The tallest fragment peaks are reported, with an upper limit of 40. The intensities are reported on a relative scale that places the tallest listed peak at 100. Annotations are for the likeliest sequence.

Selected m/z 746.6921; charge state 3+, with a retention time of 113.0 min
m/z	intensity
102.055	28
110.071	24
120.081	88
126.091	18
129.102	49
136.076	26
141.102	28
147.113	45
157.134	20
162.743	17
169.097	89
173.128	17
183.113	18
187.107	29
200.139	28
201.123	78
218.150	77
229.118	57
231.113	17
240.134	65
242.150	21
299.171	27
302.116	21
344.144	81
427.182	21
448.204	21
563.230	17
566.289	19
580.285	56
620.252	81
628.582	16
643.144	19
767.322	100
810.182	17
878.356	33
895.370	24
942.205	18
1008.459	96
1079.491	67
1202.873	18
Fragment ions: 767.322 y7 | 1008.459 y9 | 169.097 SV-H2O internal | 120.081 imm(F) | 344.144 b3 | 620.252 y6 | 201.123 a2 | 218.150 y2 | 1079.491 y10 | 229.118 b2 | 129.102 y1-H2O | 147.113 y1 | 878.356 y8-NH3 | 187.107 SV internal | 200.139 y2-H2O | 102.055 imm(E) | 299.171 ANL internal | 895.370 y8 | 302.116 y6-NH3^2+ | 448.204 y4 | 242.150 LQ internal | 563.230 y5
Best hit: VEDVTMSVANLALQFGDDDAK
Reliability: 99%
Modifications: none
Molecular formula: C95H152N24O36S
Precursor error: +1.0 ppm
Bonds covered: 11 of 20
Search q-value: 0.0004
Protein: Proteasome subunit alpha type (bma-pas-5, A0A0K0IYH9)
Protein's organism: Brugia malayi
Neutral mass: 2237.054 Da
Stretches of unproven order: V1-E2, V4-L11

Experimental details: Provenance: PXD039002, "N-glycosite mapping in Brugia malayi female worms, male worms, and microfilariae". The material is from Brugia malayi. Sample details: material: whole worms; time: adult female; treatment: PNGase F deglycosylation in 18O water; extract: total tryptic peptides (no enrichment). The digestion used trypsin. Peptides were fragmented with HCD and the spectra were recorded on Q Exactive.